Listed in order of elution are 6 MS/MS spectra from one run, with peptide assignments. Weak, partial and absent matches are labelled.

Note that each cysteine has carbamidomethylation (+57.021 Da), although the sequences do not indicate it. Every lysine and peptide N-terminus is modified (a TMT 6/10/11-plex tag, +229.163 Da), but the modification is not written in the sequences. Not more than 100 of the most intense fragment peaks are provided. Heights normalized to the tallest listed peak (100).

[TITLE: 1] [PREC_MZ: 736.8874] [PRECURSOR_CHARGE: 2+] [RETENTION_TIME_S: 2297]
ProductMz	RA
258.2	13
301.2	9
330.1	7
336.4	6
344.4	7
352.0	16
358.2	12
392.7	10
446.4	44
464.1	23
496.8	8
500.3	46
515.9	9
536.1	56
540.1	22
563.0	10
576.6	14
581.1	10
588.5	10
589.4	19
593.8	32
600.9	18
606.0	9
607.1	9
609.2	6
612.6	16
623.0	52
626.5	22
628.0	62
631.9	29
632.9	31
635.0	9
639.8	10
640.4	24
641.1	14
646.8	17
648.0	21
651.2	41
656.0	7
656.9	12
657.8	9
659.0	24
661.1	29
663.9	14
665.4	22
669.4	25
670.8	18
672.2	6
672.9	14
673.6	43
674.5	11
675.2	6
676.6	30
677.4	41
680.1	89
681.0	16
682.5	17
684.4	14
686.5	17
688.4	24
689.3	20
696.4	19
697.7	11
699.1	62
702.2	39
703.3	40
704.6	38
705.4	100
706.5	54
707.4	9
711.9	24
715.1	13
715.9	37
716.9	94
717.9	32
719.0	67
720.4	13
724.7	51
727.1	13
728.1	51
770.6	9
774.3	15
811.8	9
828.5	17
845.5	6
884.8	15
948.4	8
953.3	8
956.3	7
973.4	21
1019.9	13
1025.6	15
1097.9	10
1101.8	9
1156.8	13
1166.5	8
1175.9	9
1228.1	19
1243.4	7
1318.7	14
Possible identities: not identified

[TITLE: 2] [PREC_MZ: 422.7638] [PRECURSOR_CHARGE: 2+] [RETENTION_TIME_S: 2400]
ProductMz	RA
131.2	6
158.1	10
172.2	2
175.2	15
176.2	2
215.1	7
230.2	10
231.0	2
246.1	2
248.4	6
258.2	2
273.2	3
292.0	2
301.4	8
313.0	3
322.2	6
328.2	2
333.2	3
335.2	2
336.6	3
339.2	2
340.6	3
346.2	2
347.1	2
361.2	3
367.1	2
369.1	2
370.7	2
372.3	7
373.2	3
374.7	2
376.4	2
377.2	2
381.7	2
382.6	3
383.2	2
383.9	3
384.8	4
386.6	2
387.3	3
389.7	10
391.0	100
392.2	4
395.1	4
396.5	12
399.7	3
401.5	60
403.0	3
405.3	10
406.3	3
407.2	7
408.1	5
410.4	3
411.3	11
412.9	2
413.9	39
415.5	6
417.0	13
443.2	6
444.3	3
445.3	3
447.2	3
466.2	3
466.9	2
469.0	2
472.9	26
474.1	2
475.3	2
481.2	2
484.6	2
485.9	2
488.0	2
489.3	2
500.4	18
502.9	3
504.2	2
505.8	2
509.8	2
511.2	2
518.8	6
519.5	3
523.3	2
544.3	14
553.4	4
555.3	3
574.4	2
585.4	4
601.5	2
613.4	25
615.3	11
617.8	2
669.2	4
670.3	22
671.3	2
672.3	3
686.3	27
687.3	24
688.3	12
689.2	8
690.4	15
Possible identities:
* AAAGLGR [75%]
Explained peaks:
158.1 → y1-17
175.2 → y1
301.4 → b1
372.3 → b2
413.9 → precursor-18^2+
443.2 → b3
500.4 → b4
544.3 → y6
613.4 → b5
670.3 → b6
671.3 → b6 13C

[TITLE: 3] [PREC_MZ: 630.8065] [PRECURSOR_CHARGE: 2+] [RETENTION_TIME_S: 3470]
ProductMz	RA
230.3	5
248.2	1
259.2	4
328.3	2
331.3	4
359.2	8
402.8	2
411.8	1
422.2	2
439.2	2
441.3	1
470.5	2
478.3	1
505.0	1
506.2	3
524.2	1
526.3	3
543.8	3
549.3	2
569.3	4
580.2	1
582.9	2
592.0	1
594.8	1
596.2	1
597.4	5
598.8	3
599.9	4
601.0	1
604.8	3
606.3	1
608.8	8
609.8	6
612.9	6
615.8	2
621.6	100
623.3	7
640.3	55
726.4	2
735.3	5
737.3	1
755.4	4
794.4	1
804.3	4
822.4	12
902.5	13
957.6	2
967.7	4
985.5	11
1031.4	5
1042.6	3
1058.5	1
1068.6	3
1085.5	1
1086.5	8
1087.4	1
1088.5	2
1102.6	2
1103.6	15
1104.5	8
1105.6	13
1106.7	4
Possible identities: unidentified

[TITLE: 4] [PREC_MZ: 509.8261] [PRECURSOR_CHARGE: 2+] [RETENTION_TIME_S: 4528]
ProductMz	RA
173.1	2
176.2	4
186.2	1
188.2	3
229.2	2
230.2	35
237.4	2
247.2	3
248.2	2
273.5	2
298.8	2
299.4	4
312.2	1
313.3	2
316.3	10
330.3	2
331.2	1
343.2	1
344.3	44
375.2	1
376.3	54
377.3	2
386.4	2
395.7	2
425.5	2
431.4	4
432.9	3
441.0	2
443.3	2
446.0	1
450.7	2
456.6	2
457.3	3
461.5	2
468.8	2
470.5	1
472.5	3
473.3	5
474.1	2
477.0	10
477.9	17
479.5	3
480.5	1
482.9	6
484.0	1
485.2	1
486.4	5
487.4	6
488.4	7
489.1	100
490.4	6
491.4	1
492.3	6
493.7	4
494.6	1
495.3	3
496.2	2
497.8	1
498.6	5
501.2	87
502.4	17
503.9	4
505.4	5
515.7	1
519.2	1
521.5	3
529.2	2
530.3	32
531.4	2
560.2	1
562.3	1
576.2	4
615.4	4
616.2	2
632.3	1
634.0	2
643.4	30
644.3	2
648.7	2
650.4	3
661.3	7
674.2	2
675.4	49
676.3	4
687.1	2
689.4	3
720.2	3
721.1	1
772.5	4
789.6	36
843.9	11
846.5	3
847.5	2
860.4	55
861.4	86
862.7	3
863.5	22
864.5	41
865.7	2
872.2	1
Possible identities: unknown

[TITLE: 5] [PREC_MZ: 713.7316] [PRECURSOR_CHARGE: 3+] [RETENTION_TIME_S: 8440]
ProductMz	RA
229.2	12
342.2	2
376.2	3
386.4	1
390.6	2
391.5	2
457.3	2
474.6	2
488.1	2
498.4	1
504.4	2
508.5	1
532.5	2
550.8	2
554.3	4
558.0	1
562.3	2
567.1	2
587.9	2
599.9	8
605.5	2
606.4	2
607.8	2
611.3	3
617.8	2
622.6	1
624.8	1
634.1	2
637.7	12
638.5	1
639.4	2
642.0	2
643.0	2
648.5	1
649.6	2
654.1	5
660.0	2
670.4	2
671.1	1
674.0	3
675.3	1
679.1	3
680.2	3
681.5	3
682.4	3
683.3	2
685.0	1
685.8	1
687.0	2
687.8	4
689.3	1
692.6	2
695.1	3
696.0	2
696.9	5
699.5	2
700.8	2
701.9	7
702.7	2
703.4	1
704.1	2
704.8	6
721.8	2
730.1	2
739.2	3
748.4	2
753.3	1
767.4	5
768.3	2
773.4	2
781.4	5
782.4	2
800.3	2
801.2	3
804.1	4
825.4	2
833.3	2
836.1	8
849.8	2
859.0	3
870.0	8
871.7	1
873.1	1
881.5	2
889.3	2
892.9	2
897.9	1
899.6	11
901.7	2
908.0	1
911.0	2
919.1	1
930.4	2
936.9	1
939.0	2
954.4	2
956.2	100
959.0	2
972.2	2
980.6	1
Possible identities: no peptide assigned

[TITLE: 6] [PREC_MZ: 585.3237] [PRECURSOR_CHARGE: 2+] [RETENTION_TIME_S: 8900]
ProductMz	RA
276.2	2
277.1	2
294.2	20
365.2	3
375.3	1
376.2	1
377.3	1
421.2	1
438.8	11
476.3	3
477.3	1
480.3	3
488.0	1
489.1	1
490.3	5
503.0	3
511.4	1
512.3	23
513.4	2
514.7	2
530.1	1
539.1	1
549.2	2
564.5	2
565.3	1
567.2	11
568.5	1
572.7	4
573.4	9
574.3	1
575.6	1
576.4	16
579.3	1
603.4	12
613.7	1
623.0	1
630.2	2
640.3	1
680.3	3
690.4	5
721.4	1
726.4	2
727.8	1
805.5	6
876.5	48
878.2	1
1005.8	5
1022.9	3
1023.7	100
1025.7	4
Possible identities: not identified

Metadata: Organism: Paratrimastix pyriformis. Sample conditions: material: cells; tmt channels: differential centrifugation subcellular fractions (LOPIT). The proteins underwent trypsin digestion. Fragmentation was carried out by CID, with Orbitrap Fusion as the instrument. Low-resolution MS/MS; allow 0.5 m/z on fragment masses.